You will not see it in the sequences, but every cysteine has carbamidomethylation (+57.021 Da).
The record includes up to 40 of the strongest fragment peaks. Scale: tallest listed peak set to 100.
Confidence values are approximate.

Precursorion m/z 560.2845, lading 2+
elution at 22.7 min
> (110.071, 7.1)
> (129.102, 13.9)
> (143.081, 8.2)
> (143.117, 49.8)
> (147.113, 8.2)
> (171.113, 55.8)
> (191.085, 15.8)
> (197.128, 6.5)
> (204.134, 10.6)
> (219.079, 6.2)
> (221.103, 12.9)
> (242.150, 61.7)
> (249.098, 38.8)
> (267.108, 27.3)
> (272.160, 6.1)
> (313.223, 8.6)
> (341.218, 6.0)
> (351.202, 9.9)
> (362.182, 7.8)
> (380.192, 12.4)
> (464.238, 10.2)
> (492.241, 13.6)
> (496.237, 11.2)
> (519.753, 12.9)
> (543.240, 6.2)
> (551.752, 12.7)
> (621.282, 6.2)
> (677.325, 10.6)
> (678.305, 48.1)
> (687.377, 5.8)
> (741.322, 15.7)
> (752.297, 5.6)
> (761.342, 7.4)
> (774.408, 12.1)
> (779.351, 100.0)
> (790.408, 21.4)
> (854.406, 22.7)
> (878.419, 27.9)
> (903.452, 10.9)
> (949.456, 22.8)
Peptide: GLAVTGEGNSSK (prob. 0.99)
PTMs: none | Chemical formula: C45H78N14O19 | Precursor mass error: -2.1 ppm | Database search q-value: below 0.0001
Peaks accounted for:
> (110.071, 7.1) (?)
> (129.102, 13.9) (y1-H2O)
> (143.081, 8.2) (?)
> (143.117, 49.8) (a2)
> (147.113, 8.2) (y1)
> (171.113, 55.8) (b2)
> (191.085, 15.8) (?)
> (197.128, 6.5) (?)
> (204.134, 10.6) (?)
> (219.079, 6.2) (?)
> (221.103, 12.9) (?)
> (242.150, 61.7) (b3)
> (249.098, 38.8) (?)
> (267.108, 27.3) (?)
> (272.160, 6.1) (internal AVT)
> (313.223, 8.6) (a4)
> (341.218, 6.0) (b4)
> (351.202, 9.9) (?)
> (362.182, 7.8) (?)
> (380.192, 12.4) (?)
> (464.238, 10.2) (?)
> (492.241, 13.6) (y5)
> (496.237, 11.2) (?)
> (519.753, 12.9) (?)
> (543.240, 6.2) (?)
> (551.752, 12.7) (?)
> (621.282, 6.2) (y6)
> (677.325, 10.6) (?)
> (678.305, 48.1) (y7)
> (687.377, 5.8) (?)
> (741.322, 15.7) (?)
> (752.297, 5.6) (?)
> (761.342, 7.4) (y8-H2O)
> (774.408, 12.1) (?)
> (779.351, 100.0) (y8)
> (790.408, 21.4) (?)
> (854.406, 22.7) (?)
> (878.419, 27.9) (y9)
> (903.452, 10.9) (?)
> (949.456, 22.8) (y10)
Probable co-eluting peptide: EHLNEM(ox)FGK, 2+, precursor 560.76. Ions: 204.134 y2 | 267.108 b2 | 351.202 y3 | 380.192 b3 | 741.322 y6 | 854.406 y7

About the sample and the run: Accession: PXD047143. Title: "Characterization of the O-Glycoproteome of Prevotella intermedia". The sample was sourced from Prevotella intermedia ATCC 25611 = DSM 20706. Conditions of this sample: strain: ATCC 25611. The peptides come from proteins digested with trypsin. Acquisition was done on Orbitrap Fusion Lumos.